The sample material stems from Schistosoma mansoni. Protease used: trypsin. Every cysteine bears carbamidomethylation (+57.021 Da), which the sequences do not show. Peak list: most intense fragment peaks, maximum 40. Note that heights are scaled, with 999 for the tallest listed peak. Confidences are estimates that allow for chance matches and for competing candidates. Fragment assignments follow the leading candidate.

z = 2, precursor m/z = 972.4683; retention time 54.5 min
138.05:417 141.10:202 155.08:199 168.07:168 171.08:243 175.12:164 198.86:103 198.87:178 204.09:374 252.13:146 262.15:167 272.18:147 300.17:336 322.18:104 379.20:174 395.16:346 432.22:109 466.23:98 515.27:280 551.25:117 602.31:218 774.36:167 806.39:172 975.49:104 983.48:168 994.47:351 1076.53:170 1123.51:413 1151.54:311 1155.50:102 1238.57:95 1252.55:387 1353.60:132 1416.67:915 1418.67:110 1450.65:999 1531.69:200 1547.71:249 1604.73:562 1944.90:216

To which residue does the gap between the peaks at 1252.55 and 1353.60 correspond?
The observed gap, 101.05, agrees with the residue mass of threonine (T), 101.05.

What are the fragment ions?
internal GP (155.08) | y1 (175.12) | internal GPP (252.13) | b3-H2O (322.18) | b4-H2O (379.20) | y4 (515.27) | y5 (602.31) | y14^2+ (774.36) | y7 (806.39) | y9 (994.47) | y10 (1123.51) | y11 (1252.55) | y12 (1353.60) | y13 (1450.65) | y14 (1547.71) | y15 (1604.73)

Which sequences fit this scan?
  EPIGPPTEESTGFSPGWR (prob. 90%)

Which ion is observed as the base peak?
m/z 1450.65 represents y13, namely the last 13 residues (PTEESTGFSPGWR), charge 1+.